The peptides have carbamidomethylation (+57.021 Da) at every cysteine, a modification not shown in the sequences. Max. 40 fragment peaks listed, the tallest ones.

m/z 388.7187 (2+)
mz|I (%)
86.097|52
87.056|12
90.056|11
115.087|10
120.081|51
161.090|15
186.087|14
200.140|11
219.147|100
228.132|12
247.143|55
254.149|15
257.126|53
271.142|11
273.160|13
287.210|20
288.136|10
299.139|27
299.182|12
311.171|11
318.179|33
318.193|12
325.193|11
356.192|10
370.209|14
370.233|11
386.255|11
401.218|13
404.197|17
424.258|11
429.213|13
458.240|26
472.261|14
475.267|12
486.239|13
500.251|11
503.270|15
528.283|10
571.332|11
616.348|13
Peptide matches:
#1 FVAANLAA (prob. 98%)
Mods: none | Explained intensity: 60% | Bonds covered: 5 of 7 | Organism: Klebsiella pneumoniae | Order taken from the database: F1-V2, A4-N5
Peak assignments: 90.056 [y1]; 161.090 [y2]; 247.143 [b2]; 318.179 [b3]; 503.270 [b5]; 616.348 [b6]; 370.209 [y4-H2O]; 486.239 [b5-NH3]; 219.147 [a2]; 475.267 [a5]; 186.087 [int AN]; 257.126 [int AAN]; 356.192 [int VAAN]; 86.097 [imm. L/I]; 87.056 [imm. N]; 120.081 [imm. F]

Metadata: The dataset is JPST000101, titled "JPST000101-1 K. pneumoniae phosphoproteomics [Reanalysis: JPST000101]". Source species: Klebsiella pneumoniae. Sample details: extract: phosphopeptide enrichment. Protein digestion was performed with trypsin. Mass spectrometer: TripleTOF 5600.